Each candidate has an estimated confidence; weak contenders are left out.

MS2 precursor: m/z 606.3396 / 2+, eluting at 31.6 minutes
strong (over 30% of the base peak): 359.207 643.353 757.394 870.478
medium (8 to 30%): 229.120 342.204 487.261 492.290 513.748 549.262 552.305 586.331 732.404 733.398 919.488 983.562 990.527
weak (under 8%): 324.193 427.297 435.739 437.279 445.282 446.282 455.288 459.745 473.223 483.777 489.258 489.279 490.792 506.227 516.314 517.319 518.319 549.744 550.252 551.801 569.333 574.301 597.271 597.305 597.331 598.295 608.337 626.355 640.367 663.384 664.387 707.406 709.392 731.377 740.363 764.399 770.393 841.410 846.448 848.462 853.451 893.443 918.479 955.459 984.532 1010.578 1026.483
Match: Q[Deamidated]VLLNGVQPSR [very strong, 98%]
Modifications: deamidation on Q1
Chemical formula: C52H90N16O17
Calculated mass: 1210.6670 Da
Cleavages seen: 7 of 10
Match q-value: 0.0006
Taxon: Bos taurus
Neutral mass: 1210.665 Da
Order not shown by the fragments: Q1-V2, P9-R11
Fragment annotation:
359.207 → y3
487.261 → y4
586.331 → y5
643.353 → y6
757.394 → y7
870.478 → y8
435.739 → y8++
983.562 → y9
492.290 → y9++
229.120 → b2
342.204 → b3
455.288 → b4
569.333 → b5
626.355 → b6
740.363 → y7-NH3
853.451 → y8-NH3
483.777 → y9-NH3++
324.193 → b3-H2O
437.279 → b4-H2O
552.305 → b5-NH3
608.337 → b6-H2O
707.406 → b7-H2O
597.331 → parent-H2O++

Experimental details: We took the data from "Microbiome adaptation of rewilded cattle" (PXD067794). The material is from Bos taurus. Sample conditions: material: feces; setting: rewilded free-ranging herd, forest and coastal foraging; extract: microbial cell protein, in-gel tryptic digest. Proteins were proteolysed with trypsin. Spectrometer: timsTOF Pro.